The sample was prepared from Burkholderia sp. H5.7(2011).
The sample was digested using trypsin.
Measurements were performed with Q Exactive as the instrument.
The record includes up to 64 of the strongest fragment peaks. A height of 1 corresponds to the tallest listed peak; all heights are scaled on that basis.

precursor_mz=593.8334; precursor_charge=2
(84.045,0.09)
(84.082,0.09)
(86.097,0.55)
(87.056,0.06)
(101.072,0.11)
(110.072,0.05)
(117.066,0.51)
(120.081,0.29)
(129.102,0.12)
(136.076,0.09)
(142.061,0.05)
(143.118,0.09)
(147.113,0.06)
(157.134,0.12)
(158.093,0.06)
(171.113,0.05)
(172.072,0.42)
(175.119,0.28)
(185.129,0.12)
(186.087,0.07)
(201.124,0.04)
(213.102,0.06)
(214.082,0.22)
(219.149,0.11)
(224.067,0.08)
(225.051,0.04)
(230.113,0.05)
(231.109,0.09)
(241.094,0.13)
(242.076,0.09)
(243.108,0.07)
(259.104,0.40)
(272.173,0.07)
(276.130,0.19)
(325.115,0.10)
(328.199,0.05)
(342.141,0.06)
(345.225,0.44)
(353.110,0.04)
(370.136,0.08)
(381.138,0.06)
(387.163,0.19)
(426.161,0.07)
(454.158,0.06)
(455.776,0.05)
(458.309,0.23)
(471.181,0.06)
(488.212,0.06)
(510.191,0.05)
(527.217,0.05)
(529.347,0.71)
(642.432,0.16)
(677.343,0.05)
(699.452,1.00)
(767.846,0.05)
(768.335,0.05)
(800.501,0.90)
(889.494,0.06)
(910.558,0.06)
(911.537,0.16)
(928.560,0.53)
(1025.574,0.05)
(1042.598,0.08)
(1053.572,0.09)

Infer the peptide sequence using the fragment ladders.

Precursor: m/z 593.8334; charge: 2+; neutral mass: 1185.652 Da.

Stepping through the y ions from the C-terminus, beginning from water plus a proton (19.018):
y1 175.119: +156.101 = R
y3 345.225: +170.106 = a gap that could be A + V, or G + L/I
y4 458.309: +113.084 = L/I
y5 529.347: +71.038 = A
y6 642.432: +113.085 = L/I
y7 699.452: +57.020 = G
y8 800.501: +101.049 = T
y9 928.560: +128.059 = Q
y10 1042.598: +114.038 = N
From the last y ion to the intact peptide (MH+): 144.06 = S with the terminal +57.02

b series | from N-terminus | start H+ (1.007):
b2 259.104: +258.097 = a mass that would fit E + E
b3 387.163: +128.059 = Q
b4 488.212: +101.049 = T

Partial sequence: [Carbamidomethyl]-SNQTGLAL{170.106}R. Mass does not tell L from I, so L stands for either.

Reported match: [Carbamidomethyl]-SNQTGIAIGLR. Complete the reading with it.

GL accounts for the 170.106 gap (calc. 170.106).
The whole peptide comes to 1185.647 Da, against 1185.652 measured.

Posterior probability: 85%
What each peak is: 84.045 [immonium Q-NH3]; 86.097 [immonium L/I]; 87.056 [immonium N]; 101.072 [immonium Q]; 117.066 [a1]; 143.118 [internal-GI-CO]; 157.134 [internal-IA-CO]; 158.093 [y1-NH3]; 171.113 [internal-GI]; 175.119 [y1]; 185.129 [internal-IA]; 230.113 [internal-QT]; 231.109 [a2]; 241.094 [b2-H2O]; 242.076 [b2-NH3]; 243.108 [internal-NQ]; 259.104 [b2]; 328.199 [y3-NH3]; 345.225 [y3]; 370.136 [b3-NH3]; 387.163 [b3]; 455.776 [y9-H2O 2+]; 458.309 [y4]; 471.181 [b4-NH3]; 488.212 [b4]; 527.217 [b5-H2O]; 529.347 [y5]; 642.432 [y6]; 699.452 [y7]; 800.501 [y8]; 911.537 [y9-NH3]; 928.560 [y9]; 1025.574 [y10-NH3]; 1042.598 [y10]